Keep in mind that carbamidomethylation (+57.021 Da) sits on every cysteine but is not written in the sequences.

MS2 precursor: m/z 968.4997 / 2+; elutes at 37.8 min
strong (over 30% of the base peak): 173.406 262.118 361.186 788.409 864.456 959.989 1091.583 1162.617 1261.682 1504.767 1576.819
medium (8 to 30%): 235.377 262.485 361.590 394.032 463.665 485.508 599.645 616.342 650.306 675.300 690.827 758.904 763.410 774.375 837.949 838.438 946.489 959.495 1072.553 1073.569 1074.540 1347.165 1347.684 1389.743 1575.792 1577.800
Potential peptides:
1) FNVADQVANITFTRPDK (secure, 99%)
PTMs: none | Elemental formula: C86H134N24O27 | Calculated mass: 1934.9850 Da | Mass error: -0.1 ppm | Matched intensity: 66% | Backbone bonds with an ion: 11 of 16 | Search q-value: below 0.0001 | Protein: 1,2-epoxyphenylacetyl-CoA isomerase (paaG2, A0A0D8FQ71) | Organism: Ferrimicrobium acidiphilum | Precursor neutral mass: 1934.985 Da
Fragment assignments: 1162.617 = y10, 959.989 = p-NH3 2+, 1261.682 = y11, 864.456 = y7, 1091.583 = y9, 1504.767 = y13, 262.118 = b2, 361.186 = b3, 788.409 = y14 2+, 1389.743 = y12, 1575.792 = y14, 774.375 = b7, 1577.800 = b14, 959.495 = p-H2O 2+, 1072.553 = b10, 763.410 = y6, 616.342 = y5, 1073.569 = y9-H2O, 675.300 = b6

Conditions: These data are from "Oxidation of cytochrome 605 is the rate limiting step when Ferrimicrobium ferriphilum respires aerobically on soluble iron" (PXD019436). The sample is from Ferrimicrobium acidiphilum DSM 19497. The sample: strain: DSM 19497; material: cells. Peptides were generated by digestion with trypsin. Mass spectrometer Orbitrap Fusion, fragmentation HCD.